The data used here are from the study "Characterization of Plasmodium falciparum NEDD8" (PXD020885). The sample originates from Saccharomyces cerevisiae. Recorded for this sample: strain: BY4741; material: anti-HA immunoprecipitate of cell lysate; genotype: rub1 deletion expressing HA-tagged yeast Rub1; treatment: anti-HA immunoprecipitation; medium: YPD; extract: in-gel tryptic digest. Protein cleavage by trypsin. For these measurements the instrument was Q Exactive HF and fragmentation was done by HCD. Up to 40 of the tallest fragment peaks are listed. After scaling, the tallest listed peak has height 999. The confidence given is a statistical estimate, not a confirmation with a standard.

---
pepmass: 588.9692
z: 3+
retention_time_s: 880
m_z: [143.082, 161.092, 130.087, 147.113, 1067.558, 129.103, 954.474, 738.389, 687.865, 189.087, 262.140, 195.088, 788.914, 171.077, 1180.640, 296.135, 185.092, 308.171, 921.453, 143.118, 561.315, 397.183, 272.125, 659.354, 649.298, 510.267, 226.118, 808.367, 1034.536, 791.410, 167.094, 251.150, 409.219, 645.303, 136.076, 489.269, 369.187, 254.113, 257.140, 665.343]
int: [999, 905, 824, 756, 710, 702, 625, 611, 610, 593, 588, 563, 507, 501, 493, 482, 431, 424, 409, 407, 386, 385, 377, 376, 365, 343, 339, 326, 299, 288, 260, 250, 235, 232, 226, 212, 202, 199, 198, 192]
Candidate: STTTGHLIYK[Methyl]C[Carbamidomethyl]GGIDK
Est. probability: 0.90
Close rivals: none found
Mods: methylation on K10 and carbamidomethylation on C11
Formula: C76H125N21O25S
Theoretical neutral mass: 1763.8876 Da
Mass error: -1.0 ppm
Share of listed intensity explained: 72%
Source protein: Elongation factor 1-alpha (TEF1, P02994)
Position in protein: 21-36
Assignments: 129.10 (y1-18) | 130.09 (y1-17) | 136.08 (imm. Y) | 147.11 (y1) | 161.09 (a2) | 167.09 (int. GH-28) | 171.08 (b2-18) | 189.09 (b2) | 195.09 (int. GH) | 251.15 (int. HL) | 262.14 (y2) | 272.13 (b3-18) | 296.14 (int. TGH) | 308.17 (int. GHL) | 397.18 (int. TTGH) | 409.22 (int. TGHL) | 489.27 (y5) | 649.30 (y6) | 659.35 (y11(2+)) | 687.87 (y12(2+)) | 738.39 (y13(2+)) | 788.91 (y14(2+)) | 791.41 (y7) | 954.47 (y8) | 1067.56 (y9) | 1180.64 (y10)